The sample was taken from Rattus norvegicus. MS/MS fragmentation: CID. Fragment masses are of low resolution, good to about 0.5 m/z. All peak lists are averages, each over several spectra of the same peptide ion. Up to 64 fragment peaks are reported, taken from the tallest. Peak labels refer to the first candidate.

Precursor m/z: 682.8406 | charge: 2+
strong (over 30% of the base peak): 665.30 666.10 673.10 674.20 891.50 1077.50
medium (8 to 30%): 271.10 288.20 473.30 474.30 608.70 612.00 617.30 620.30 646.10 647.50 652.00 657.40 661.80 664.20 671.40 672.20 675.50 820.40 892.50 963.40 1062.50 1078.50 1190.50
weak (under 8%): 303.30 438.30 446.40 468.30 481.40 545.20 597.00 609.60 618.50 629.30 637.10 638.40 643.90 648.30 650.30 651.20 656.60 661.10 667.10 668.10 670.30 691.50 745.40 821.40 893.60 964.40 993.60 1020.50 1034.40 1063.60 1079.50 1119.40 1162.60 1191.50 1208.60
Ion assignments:
- 303.30: y_3
- 473.30: y_5
- 620.30: y_6
- 691.50: y_7
- 820.40: y_8
- 891.50: y_9
- 1020.50: y_10
- 1077.50: y_11
- 617.30: y_12^2+
- 288.20: b_2
- 474.30: b_4
- 545.20: b_5
- 745.40: b_7
- 963.40: b_9
- 1062.50: b_10
- 1119.40: b_11
- 1190.50: b_12
- 271.10: b_2-NH3
- 1162.60: a_12
- 821.40: y_8 M+1
- 892.50: y_9 M+1
- 964.40: b_9 M+1
- 1063.60: b_10 M+1
- 1078.50: y_11 M+1
- 1191.50: b_12 M+1
Possible sequences:
* MRGEAEAFAVGAR | 99%
Matched intensity: 39%
Backbone bonds with an ion: 12 of 12
Species: Rattus norvegicus